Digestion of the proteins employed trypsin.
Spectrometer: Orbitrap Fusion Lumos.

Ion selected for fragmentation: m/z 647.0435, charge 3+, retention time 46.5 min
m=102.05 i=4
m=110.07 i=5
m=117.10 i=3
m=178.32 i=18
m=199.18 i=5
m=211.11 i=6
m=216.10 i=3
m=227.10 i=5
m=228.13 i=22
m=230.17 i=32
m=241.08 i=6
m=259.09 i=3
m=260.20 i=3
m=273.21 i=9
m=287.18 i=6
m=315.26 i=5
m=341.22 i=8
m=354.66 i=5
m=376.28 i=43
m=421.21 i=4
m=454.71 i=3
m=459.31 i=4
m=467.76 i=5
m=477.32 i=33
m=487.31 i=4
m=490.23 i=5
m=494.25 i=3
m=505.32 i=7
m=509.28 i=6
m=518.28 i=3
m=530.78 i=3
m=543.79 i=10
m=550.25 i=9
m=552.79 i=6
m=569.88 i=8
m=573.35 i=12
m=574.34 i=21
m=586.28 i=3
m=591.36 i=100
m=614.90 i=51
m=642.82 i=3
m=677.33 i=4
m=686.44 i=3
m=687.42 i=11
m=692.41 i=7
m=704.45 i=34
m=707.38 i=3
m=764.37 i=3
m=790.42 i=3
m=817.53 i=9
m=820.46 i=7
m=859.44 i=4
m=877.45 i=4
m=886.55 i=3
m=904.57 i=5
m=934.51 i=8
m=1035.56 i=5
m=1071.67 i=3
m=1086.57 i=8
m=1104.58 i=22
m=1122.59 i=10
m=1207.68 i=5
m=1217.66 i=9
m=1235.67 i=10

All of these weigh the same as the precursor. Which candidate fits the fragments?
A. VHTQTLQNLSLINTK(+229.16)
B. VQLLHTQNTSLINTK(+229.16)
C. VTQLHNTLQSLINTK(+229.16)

B, i.e. VQLLHTQNTSLINTK(+229.16). Matches (b and y ions) = 10 for A, 16 for B and 11 for C.

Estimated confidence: almost certain, 99%
Annotated peaks: b5 = 591.36, y1 = 376.28, y4 = 704.45, y2 = 477.32, tag ion = 230.17, b2 = 228.13, b10-H2O = 1104.58, b5-NH3 = 574.34, b5-H2O = 573.35, y4-NH3 = 687.42, b10 = 1122.59, b11 = 1235.67, b11-H2O = 1217.66, y5 = 817.53, b8 = 934.51, b3 = 341.22, b7 = 820.46, b6 = 692.41, b5-H2O^2+ = 287.18, b10-H2O^2+ = 552.79, b9-H2O^2+ = 509.28, b2-NH3 = 211.11, immonium H = 110.07, y6 = 904.57, b8^2+ = 467.76, a11 = 1207.68, b9 = 1035.56, y2-H2O = 459.31, y6-H2O = 886.55, b9^2+ = 518.28, y4-H2O = 686.44, internal NT = 216.10